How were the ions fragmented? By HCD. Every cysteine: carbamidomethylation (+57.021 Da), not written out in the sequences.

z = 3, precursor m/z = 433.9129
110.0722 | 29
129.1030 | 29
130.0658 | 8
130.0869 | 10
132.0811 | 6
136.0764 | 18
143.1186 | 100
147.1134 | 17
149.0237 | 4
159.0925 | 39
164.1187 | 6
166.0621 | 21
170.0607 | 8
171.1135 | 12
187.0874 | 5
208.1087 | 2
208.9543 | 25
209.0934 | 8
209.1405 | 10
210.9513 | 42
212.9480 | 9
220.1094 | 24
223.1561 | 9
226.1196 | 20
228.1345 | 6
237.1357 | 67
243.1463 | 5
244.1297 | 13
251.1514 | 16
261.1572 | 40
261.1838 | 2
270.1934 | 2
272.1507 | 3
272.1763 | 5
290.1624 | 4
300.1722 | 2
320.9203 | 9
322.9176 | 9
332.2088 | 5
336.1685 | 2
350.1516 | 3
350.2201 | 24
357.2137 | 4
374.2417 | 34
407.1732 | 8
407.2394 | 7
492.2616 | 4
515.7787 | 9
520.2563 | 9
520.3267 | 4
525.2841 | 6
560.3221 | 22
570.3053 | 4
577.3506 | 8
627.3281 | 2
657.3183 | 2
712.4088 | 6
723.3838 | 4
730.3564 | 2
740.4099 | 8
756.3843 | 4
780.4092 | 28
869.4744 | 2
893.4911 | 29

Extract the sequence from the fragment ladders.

Neutral mass 1298.717 Da (precursor m/z 433.9129, 3+).

The y series is read from the C-terminus and starts from water plus a proton (19.018):
y1 147.1134: +128.0956 = K
y2 261.1572: +114.0438 = N
y3 374.2417: +113.0845 = L/I
y4 560.3221: +186.0804 = W
y5 723.3838: +163.0617 = Y
y6 780.4092: +57.0254 = G
y7 893.4911: +113.0819 = L/I
Going from the last y ion to the whole peptide (MH+): 406.23 = a gap of unknown composition

For the b series, read from the N-terminus and start from a proton (1.007):
b2 171.1135: +170.1062 = a gap, perhaps A + V, or G + L/I
b4 407.2394: +236.1259 = a gap, perhaps H + V
b5 520.3267: +113.0873 = L/I
b6 577.3506: +57.0239 = G
b7 740.4099: +163.0593 = Y

What the steps support is [170.1062][236.1259]LGYWLNK; they leave the rest open. L stands for leucine or isoleucine, which have the same mass.

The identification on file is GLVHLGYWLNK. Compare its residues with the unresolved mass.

Gap 170.1062 -> GL (170.106)
Gap 236.1259 -> VH (236.127)
Whole peptide: calculated 1298.714 Da, measured 1298.717.

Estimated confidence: 0.99
Peak annotations: 147.11 (y1 +K), 261.16 (y2 +N), 374.24 (y3 +L), 560.32 (y4 +W), 723.38 (y5 +Y), 780.41 (y6 +G), 893.49 (y7 +L), 515.78 (y8++ +H), 171.11 (b2 +GL), 407.24 (b4 +VH), 520.33 (b5 +L), 577.35 (b6 +G), 740.41 (b7 +Y), 129.10 (y1-H2O), 130.09 (y1-NH3), 243.15 (y2-H2O), 244.13 (y2-NH3), 357.21 (y3-NH3), 272.15 (y4-NH3++), 143.12 (a2), 209.14 (internal VH-CO), 223.16 (internal HL-CO), 228.13 (internal LN), 237.14 (internal VH), 251.15 (internal HL), 272.18 (internal WL-CO), 300.17 (internal WL), 350.15 (internal YW), 350.22 (internal LVH), 407.17 (internal GYW), 520.26 (internal LGYW), 110.07 (immonium H), 136.08 (immonium Y), 159.09 (immonium W)